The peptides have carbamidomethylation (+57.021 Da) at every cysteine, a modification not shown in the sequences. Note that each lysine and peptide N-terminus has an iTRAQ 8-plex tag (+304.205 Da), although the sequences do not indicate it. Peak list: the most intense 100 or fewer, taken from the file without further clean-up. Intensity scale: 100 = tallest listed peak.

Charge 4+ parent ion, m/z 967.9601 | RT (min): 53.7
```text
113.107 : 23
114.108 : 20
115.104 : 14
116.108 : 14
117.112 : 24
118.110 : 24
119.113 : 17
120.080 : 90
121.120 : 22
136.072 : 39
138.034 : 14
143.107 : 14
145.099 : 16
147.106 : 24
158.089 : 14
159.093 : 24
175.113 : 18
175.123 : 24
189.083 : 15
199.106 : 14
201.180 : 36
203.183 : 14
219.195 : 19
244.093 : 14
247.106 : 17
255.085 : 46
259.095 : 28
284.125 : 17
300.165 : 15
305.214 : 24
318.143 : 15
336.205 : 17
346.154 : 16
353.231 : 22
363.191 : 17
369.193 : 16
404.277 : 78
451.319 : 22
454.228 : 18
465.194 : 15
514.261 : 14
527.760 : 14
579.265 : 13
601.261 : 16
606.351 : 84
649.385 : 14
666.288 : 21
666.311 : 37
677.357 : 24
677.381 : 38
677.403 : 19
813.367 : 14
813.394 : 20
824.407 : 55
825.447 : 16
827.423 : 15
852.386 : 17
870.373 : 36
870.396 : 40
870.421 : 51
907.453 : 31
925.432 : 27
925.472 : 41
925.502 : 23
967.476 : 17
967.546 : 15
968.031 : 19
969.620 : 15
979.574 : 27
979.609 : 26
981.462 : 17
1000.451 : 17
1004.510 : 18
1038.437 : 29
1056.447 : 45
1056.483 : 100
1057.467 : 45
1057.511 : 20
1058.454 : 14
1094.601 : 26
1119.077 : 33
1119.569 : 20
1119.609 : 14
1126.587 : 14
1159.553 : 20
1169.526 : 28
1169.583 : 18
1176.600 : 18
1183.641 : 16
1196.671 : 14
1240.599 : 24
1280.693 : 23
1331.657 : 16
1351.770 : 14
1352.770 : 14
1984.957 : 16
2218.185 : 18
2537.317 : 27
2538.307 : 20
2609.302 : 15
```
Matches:
1. VSDAM(+15.99)TFSTAWDPVRPGIIYTALGEGFSSESTR	0.99
Chemical formula: C164[13C]7H262N43[15N]O56S | Backbone bonds with an ion: 19 of 32 | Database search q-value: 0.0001
Assignments:
tag reporter	113.11
tag reporter	114.11
tag reporter	115.10
tag reporter	116.11
tag reporter	117.11
tag reporter	118.11
tag reporter	119.11
tag reporter	121.12
y1-NH3	158.09
imm. W	159.09
int GEG	244.09
intact tag	305.21
int PVR	353.23
b1	404.28
y5	579.27
b3	606.35
a4	649.39
y6	666.31
b4	677.38
y7	813.37
b5	824.41
y8-H2O	852.39
y8	870.40
y24^3	870.42
b6-H2O	907.45
b6	925.47
y10-H2O	1038.44
y10	1056.45
y21^2	1119.08
y21^2+i	1119.57
b18^2	1126.59
b8	1159.55
y11	1169.53
y22^2	1176.60
y12	1240.60
b10	1331.66
b15	1984.96
y24	2609.30

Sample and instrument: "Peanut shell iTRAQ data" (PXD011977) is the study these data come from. The material is from Arachis hypogaea. Recorded for this sample: run type: fraction series; material: shell; extract: high-pH reversed-phase peptide fraction; itraq channels: mixed treatment conditions. Digestion was done with trypsin. Spectrometer: TripleTOF 5600.